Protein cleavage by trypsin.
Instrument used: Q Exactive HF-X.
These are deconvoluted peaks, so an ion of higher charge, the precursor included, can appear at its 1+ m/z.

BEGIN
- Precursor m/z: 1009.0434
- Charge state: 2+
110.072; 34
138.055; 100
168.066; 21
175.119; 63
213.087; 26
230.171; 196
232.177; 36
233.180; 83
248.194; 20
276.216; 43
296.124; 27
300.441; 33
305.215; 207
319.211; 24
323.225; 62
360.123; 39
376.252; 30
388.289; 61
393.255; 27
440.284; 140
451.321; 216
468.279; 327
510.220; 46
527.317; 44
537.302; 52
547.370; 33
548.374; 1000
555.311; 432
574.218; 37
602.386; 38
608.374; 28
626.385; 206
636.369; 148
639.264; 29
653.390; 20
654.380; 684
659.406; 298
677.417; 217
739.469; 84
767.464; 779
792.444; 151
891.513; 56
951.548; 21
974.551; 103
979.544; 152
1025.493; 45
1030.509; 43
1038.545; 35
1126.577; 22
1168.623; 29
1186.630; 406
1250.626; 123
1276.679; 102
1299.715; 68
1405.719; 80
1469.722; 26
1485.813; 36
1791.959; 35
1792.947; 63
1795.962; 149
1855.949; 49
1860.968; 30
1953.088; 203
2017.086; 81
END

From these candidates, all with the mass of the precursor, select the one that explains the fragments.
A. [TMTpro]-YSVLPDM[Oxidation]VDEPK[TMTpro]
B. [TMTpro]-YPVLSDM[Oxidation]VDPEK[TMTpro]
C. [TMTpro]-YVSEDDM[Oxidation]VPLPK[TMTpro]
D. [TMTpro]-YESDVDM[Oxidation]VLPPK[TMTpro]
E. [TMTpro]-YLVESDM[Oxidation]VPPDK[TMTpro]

[TMTpro]-YSVLPDM[Oxidation]VDEPK[TMTpro], labeled A. b and y ions that find a matching peak: 14 for A, 8 for B, 5 for C, 4 for D and 2 for E.

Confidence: near certain, 99%
Explained peaks: 451.321: y(1), 548.374: y(2), 677.417: y(3), 792.444: y(4), 891.513: y(5), 1038.545: y(6), 1250.626: y(8), 468.279: b(1), 555.311: b(2), 654.380: b(3), 767.464: b(4), 979.544: b(6), 1126.577: b(7), 1469.722: b(10), 659.406: y(3)-H2O, 974.551: y(6)-CH4SO, 1186.630: y(8)-CH4SO, 1299.715: y(9)-CH4SO, 1485.813: y(11)-CH4SO, 537.302: b(2)-H2O, 636.369: b(3)-H2O, 1276.679: b(9)-CH4SO, 1405.719: b(10)-CH4SO, 440.284: a(1), 527.317: a(2), 626.385: a(3), 739.469: a(4), 951.548: a(6), 2017.086: precursor, 213.087: PD internal, 360.123: PDM[Oxidation] internal, 574.218: PDM[Oxidation]VD internal, 305.215: whole tag